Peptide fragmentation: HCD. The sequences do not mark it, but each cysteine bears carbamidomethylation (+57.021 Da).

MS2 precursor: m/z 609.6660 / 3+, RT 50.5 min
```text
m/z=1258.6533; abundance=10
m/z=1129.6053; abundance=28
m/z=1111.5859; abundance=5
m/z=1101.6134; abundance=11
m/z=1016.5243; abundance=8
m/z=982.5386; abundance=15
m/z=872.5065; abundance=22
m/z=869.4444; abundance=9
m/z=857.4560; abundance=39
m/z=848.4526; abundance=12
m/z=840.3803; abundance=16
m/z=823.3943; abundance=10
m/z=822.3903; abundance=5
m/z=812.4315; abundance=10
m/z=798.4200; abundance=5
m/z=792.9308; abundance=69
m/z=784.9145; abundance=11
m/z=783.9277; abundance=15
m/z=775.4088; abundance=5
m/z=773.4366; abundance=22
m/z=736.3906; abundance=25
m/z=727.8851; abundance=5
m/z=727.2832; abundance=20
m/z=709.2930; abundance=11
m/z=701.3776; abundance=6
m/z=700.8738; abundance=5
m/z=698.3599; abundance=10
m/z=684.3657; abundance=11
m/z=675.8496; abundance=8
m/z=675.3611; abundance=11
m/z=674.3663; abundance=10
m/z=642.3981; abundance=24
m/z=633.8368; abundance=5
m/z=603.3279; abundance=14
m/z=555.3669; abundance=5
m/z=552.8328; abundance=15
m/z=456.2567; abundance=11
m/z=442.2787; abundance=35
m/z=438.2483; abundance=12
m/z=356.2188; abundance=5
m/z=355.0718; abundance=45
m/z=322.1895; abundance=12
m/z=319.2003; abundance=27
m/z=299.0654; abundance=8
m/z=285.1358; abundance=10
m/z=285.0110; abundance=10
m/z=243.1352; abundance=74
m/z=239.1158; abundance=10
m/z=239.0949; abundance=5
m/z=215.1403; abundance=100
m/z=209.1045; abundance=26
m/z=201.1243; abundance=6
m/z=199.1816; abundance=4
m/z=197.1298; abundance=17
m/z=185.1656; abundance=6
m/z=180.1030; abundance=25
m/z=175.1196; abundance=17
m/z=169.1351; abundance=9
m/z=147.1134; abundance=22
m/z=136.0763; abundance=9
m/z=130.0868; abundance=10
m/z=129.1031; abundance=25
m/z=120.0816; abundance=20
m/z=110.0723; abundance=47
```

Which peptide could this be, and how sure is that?
IELANIRDEVAFHTAK - 99%

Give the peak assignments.
215.1403 a2; 243.1352 b2; 792.9308 y14(2+); 110.0723 H immonium; 857.4560 y15(2+); 319.2003 y3; 736.3906 y13(2+); 129.1031 y1-H2O; 773.4366 y7; 147.1134 y1; 120.0816 F immonium; 783.9277 y14-H2O(2+); 603.3279 y5; 438.2483 y4-H2O; 848.4526 y15-H2O(2+); 456.2567 y4; 674.3663 y6; 239.1158 internal HT; 285.1358 internal FH; 130.0868 y1-NH3; 201.1243 y2-NH3; 701.3776 y12(2+)+i; 727.8851 y13-NH3(2+); 356.2188 b3; 700.8738 y12(2+)

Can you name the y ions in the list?
y1, y3, y4, y5, y6, y7, y12, y13, y14 and y15.

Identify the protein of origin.
Microtubule-associated tumor suppressor candidate 2 (MTUS2, Q5JR59), residues 1052 to 1067.